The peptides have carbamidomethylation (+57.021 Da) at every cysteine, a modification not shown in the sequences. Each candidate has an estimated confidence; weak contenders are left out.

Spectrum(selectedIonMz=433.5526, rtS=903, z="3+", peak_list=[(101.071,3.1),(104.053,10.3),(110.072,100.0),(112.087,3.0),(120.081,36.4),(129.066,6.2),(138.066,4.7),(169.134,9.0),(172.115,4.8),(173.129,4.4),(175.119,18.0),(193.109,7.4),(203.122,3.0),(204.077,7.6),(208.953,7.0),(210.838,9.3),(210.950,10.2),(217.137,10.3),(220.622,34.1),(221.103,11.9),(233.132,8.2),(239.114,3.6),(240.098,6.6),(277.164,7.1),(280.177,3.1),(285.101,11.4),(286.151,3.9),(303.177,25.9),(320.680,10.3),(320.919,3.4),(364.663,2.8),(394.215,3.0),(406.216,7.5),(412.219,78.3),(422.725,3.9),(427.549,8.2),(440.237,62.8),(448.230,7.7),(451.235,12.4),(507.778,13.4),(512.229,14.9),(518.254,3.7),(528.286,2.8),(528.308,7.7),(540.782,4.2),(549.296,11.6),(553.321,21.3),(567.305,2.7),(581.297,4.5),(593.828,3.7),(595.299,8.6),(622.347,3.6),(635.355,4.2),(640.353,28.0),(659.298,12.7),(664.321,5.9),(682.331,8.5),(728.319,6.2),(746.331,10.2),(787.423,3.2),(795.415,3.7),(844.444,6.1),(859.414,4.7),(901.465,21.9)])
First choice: HM[Oxidation]IGGFSLHQR - high
Modified residues: oxidation on M2 | Formula: C56H87N19O15S | Theoretical neutral mass: 1297.6350 Da | Precursor mass error: +0.8 ppm | Bonds covered: 10 of 10 | Measured neutral mass: 1297.636 Da
Fragment assignments: y1 175.12; y2 303.18; y3 440.24; y3^2 220.62; y4 553.32; y4^2 277.16; y5 640.35; y5^2 320.68; y6 787.42; y6^2 394.22; y7 844.44; y7^2 422.73; y8 901.47; y8^2 451.24; y9^2 507.78; y10^2 581.30; b2 285.10; b5 512.23; b6 659.30; b7 746.33; b8 859.41; y2-17 286.15; y5-18 622.35; y10-64^2 549.30; b2-64 221.10; b5-64 448.23; b6-64 595.30; b7-64 682.33; b7-18 728.32; b7-18^2 364.66; b8-64 795.42; parent-64^3 412.22; parent-18^3 427.55; imm. Q 101.07; imm. M 104.05; imm. H 110.07; imm. R-17 112.09; imm. F 120.08

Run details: Sample from Homo sapiens. Sample conditions: strain: U2OS; material: cells; method: Q Exactive HF; fraction: F6. Digestion was done with trypsin. Fragmentation = HCD.